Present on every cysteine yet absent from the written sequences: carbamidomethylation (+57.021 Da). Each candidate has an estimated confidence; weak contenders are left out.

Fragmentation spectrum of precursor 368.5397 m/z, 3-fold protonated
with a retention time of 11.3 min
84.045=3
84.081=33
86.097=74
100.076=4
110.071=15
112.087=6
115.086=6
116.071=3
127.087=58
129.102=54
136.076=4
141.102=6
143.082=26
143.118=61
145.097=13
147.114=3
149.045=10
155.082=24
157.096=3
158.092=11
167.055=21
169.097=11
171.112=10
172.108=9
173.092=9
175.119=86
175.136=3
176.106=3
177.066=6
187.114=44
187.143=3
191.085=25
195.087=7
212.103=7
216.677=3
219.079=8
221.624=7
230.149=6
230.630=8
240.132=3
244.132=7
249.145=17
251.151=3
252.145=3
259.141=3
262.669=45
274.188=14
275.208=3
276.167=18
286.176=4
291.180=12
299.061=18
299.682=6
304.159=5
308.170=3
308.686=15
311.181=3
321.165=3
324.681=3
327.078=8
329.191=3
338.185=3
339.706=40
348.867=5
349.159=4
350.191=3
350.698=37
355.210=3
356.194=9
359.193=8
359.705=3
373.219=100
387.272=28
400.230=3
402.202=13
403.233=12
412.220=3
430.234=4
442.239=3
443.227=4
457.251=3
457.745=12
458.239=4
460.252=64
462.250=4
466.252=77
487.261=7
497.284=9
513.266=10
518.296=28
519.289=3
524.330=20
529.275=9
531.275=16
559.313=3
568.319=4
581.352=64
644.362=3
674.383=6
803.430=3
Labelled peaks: [(175.119, "y1"), (276.167, "y2"), (373.219, "y3"), (187.114, "y3^2"), (460.252, "y4"), (230.630, "y4^2"), (674.383, "y6"), (803.430, "y7"), (311.181, "y8^3"), (173.092, "b2"), (430.234, "b4"), (531.275, "b5"), (644.362, "b6"), (158.092, "y1-NH3"), (259.141, "y2-NH3"), (355.210, "y3-H2O"), (356.194, "y3-NH3"), (442.239, "y4-H2O"), (443.227, "y4-NH3"), (221.624, "y4-H2O^2"), (155.082, "b2-H2O"), (412.220, "b4-H2O"), (513.266, "b5-H2O"), (145.097, "a2"), (359.193, "internal TKE"), (84.045, "immonium E-H2O"), (84.081, "immonium K-NH3"), (86.097, "immonium L/I"), (112.087, "immonium R-NH3")]
Proposed sequence: ATKETLSPTR
ID confidence: very strong
Not ruled out: none
Mods: none
Molecular formula: C46H82N14O17
Calculated mass: 1102.5982 Da
Error: -0.9 ppm
Explained intensity: 38%
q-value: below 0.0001
Organism: Frankia alni
Observed mass: 1102.597 Da

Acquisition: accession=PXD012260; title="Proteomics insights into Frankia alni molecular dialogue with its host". organism=Frankia alni ACN14a. Digestion of the proteins employed trypsin. Instrument of acquisition: Q Exactive.